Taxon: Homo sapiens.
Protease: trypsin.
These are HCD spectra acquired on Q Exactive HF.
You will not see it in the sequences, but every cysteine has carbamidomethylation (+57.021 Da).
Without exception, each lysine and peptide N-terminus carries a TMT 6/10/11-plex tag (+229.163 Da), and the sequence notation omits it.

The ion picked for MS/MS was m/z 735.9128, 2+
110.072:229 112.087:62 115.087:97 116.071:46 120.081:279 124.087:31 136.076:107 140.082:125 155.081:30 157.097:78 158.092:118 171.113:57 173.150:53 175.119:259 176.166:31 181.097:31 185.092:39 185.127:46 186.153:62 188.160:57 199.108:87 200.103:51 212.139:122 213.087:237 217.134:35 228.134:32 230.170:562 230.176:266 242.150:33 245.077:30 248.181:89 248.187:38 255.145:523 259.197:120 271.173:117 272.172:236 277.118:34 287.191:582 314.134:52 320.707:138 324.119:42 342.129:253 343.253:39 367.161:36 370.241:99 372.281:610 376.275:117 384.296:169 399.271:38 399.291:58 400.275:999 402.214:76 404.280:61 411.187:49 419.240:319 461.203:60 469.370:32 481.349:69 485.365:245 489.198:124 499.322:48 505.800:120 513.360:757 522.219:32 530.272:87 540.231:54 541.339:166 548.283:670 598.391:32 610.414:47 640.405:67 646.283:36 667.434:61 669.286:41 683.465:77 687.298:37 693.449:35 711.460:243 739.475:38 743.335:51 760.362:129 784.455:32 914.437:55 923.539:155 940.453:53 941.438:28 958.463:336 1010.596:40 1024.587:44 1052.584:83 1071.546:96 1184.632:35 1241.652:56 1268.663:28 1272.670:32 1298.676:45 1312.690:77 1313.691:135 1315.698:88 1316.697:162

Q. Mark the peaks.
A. y1 +R (175.119), y2 +P (272.172), y3 +F (419.240), y4 +E (548.283), y6 +PD (760.362), y8 +PT (958.463), y9 +L (1071.546), y10 +L (1184.632), b1 +G (287.191), b2 +L (400.275), b3 +L (513.360), b4 +P (610.414), b5 +T (711.460), b7 +PD (923.539), b8 +E (1052.584), y1-17 (158.092), y2-17 (255.145), y3-17 (402.214), y4-18 (530.272), y5-17 (646.283), y6-17 (743.335), y8-18 (940.453), y8-17 (941.438), b5-18 (693.449), a1 (259.197), a2 (372.281), a3 (485.365), a5 (683.465), a8 (1024.587), int(PT-28) (171.113), int(PT-18) (181.097), int(PD-28) (185.092), int(PT) (199.108), int(PD) (213.087), int(DE) (245.077), int(EF) (277.118), int(TPD) (314.134), int(PDE-18) (324.119), int(PDE) (342.129), int(PTPD) (411.187), int(PDEF) (489.198), int(PTPDE) (540.231), int(PTPDEF) (687.298), imm(R-17) (112.087), imm(F) (120.081), cleaved tag (230.170)

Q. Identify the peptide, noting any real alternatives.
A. GLLPTPDEFPR
Posterior probability: 99%

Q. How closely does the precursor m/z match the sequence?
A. The computed m/z is 735.9113; the error is therefore +2.0 ppm.

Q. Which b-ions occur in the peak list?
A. b1, b2, b3, b4, b5, b7 and b8.

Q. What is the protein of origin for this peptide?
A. pre-mRNA 3' end processing protein WDR33 (WDR33, Q9C0J8), residues 1162 to 1172.